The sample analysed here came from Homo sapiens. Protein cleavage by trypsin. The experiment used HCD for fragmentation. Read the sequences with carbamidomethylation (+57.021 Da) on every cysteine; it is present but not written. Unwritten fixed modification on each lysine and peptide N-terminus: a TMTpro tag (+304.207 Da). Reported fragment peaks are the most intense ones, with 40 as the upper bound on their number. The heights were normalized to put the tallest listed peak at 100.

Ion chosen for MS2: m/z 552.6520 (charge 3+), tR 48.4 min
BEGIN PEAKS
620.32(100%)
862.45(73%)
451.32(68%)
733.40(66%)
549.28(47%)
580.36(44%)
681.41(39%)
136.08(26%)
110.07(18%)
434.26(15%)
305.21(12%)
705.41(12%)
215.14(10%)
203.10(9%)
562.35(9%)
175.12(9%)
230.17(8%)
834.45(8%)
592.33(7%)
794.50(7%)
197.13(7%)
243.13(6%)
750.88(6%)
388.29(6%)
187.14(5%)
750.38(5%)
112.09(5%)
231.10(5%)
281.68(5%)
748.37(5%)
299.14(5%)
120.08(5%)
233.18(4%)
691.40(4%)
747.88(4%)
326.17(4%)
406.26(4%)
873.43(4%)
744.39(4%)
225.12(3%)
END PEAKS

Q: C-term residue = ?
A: The residue is lysine (K).

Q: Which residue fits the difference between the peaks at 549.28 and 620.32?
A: Difference 71.04, in line with alanine (A) (residue mass 71.04).

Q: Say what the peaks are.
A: 187.14 = internal-LT-CO, 197.13 = internal-LT-H2O, 203.10 = internal-TE-CO, 215.14 = internal-LT, 225.12 = internal-LE-H2O, 231.10 = internal-TE, 243.13 = internal-LE, 281.68 = y2-H2O++, 305.21 = tag ion, 406.26 = a1, 434.26 = b1, 451.32 = y1, 549.28 = b2, 562.35 = y2-H2O, 580.36 = y2, 592.33 = a3, 620.32 = b3, 681.41 = y3, 705.41 = a4, 733.40 = b4, 794.50 = y4, 834.45 = a5, 862.45 = b5

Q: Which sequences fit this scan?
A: EDALELTEK
Confidence: near certain

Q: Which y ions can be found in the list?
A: y1, y2, y3 and y4.

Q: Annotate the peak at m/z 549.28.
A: The peak at m/z 549.28 comes from b2, that is, the first 2 residues (ED), charge 1+.

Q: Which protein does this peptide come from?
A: Nucleolar protein 14 (NOP14, P78316), residues 212 to 220.